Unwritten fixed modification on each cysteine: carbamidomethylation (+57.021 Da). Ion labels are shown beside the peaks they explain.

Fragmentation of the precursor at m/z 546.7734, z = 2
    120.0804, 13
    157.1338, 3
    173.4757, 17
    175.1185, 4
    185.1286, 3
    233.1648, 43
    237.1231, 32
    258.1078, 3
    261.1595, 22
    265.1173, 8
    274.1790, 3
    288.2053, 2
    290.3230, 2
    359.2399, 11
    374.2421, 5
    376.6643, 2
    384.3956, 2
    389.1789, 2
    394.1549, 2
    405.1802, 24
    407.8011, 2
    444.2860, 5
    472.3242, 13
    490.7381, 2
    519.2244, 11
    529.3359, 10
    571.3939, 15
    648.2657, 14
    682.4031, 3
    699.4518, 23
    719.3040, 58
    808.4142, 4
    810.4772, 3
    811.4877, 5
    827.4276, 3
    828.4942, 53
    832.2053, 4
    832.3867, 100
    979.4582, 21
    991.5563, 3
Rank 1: unidentified
Measured neutral mass: 1091.532 Da

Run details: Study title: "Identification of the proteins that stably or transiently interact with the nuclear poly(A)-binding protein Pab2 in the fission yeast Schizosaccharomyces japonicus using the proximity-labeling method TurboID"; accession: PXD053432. Sampled organism(s): Schizosaccharomyces japonicus. Proteolysis was carried out with trypsin. Spectra were acquired by HCD fragmentation; the instrument was Orbitrap Fusion.